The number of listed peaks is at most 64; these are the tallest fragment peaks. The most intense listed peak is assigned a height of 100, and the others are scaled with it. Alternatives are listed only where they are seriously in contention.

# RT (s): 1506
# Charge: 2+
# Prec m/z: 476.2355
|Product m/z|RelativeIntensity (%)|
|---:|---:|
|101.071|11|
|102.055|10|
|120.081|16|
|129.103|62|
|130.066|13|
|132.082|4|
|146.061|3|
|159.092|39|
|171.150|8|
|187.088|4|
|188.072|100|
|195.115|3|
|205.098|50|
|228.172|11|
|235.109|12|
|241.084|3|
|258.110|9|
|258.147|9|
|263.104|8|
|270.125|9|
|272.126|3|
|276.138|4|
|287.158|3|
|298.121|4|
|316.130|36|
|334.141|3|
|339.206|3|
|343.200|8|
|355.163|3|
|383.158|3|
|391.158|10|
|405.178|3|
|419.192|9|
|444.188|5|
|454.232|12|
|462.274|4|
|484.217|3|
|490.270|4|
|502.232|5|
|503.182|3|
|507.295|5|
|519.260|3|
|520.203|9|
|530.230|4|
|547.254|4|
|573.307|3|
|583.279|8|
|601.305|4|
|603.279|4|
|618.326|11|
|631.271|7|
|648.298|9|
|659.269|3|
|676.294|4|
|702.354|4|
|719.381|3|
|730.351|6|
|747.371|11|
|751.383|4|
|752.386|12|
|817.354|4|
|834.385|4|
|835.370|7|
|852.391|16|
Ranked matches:
#1 VKDFQEW | 99%
Modified residues: none | Molecular formula: C45H62N10O13 | Theoretical neutral mass: 950.4498 Da | Cleavages seen: 6 of 6 | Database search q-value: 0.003 | From protein: Glutamate synthase domain-containing protein 2 (SAMN02745219_02632, A0A1M6JKA8) | Location: 178-184
Explained peaks:
imm(Q)	101.071
imm(E)	102.055
imm(F)	120.081
imm(W)	159.092
y1-18	187.088
y1	205.098
b2	228.172
y2-18	316.130
y2	334.141
b3	343.200
int. FQE	405.178
y3-18	444.188
a4	462.274
b4	490.270
int. KDFQ	519.260
int. DFQE	520.203
b5-17	601.305
b5	618.326
a6	719.381
b6-17	730.351
b6	747.371
y6-18	834.385
y6-17	835.370
y6	852.391

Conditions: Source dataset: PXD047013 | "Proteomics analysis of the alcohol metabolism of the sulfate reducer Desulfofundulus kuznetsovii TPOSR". The sample was sourced from Desulfofundulus sp. TPOSR. Experimental condition: strain: TPOSR (DSM 110707); genome: GCF_011393055.1; material: cells; time: mid-exponential phase. The digesting enzyme was trypsin. Run on Orbitrap Exploris 480, fragmented with HCD.